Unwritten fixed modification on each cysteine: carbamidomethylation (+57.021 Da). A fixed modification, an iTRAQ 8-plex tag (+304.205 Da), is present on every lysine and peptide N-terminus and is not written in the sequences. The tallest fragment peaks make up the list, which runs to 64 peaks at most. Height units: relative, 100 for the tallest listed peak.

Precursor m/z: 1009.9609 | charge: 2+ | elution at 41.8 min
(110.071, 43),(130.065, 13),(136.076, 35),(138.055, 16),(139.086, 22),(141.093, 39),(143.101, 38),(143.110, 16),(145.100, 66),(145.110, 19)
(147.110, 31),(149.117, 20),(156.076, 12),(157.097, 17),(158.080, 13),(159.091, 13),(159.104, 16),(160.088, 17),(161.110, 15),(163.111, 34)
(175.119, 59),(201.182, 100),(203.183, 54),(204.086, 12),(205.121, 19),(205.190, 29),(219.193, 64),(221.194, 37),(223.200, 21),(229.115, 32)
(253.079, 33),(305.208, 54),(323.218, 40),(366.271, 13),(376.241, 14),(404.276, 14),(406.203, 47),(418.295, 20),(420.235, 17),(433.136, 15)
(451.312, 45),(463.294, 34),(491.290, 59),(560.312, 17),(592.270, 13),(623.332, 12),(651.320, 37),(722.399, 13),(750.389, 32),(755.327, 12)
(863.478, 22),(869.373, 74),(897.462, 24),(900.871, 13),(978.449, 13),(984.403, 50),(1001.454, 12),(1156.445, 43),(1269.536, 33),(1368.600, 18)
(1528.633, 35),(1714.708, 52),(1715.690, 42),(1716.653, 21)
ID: WCVIGDDNYGEGSSR 99%
Calculated monoisotopic mass: 2017.9107 Da
Intensity explained: 34%
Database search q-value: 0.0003
Source protein: aconitate hydratase (C7M84_009136, A0A423UAG5)
Precursor neutral mass: 2017.907 Da
Stretches of unproven order: G5-D6, G10-E11, G12-S14
Annotation: {"136.076": "immonium Y", "159.091": "immonium W", "175.119": "y1", "406.203": "y4", "463.294": "a1", "491.290": "b1", "592.270": "y6", "623.332": "a2", "651.320": "b2", "722.399": "a3", "750.389": "b3", "755.327": "y7", "863.478": "b4", "869.373": "y8", "984.403": "y9", "1001.454": "prec-NH3^2+", "1156.445": "y11", "1269.536": "y12", "1368.600": "y13", "1528.633": "y14"}

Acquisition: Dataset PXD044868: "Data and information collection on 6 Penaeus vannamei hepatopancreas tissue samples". Species sampled: Penaeus vannamei. Sample details: material: hepatopancreas; treatment: white spot syndrome virus infection; time: 12 h post infection. The proteins underwent trypsin digestion. MS instrument: Q Exactive HF.